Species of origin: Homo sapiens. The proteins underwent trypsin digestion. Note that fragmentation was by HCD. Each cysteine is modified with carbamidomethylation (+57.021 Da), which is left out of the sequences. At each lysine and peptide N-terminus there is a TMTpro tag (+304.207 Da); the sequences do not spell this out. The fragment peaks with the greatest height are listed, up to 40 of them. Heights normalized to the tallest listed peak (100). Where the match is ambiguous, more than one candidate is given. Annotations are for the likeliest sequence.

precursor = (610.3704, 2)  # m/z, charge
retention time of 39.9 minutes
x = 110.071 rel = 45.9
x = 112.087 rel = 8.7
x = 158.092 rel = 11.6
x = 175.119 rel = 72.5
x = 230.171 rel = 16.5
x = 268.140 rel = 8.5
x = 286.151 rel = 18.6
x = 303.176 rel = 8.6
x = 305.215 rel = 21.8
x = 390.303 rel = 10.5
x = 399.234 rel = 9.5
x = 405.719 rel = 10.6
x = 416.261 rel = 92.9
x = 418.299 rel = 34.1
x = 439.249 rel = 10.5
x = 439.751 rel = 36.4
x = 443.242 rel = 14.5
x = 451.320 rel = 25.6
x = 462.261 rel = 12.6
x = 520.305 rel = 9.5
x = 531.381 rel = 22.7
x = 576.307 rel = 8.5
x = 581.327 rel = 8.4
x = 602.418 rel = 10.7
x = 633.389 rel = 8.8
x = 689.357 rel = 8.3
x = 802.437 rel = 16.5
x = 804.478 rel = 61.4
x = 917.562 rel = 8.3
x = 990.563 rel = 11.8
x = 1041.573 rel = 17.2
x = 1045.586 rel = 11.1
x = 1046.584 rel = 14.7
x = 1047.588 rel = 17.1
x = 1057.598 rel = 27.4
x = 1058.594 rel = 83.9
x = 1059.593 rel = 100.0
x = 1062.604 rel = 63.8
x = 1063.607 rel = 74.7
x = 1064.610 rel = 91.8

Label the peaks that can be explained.
m/z 112.09: Imm-R-NH3
m/z 158.09: y1-NH3
m/z 175.12: y1
m/z 286.15: y2-NH3
m/z 303.18: y2
m/z 305.22: tag ion
m/z 390.30: a1
m/z 399.23: y3-NH3
m/z 416.26: y3
m/z 418.30: b1
m/z 531.38: b2
m/z 602.42: b3
m/z 689.36: y6
m/z 802.44: y7
m/z 804.48: b5
m/z 917.56: b6

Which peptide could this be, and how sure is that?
{"LLASDLQR": 0.99}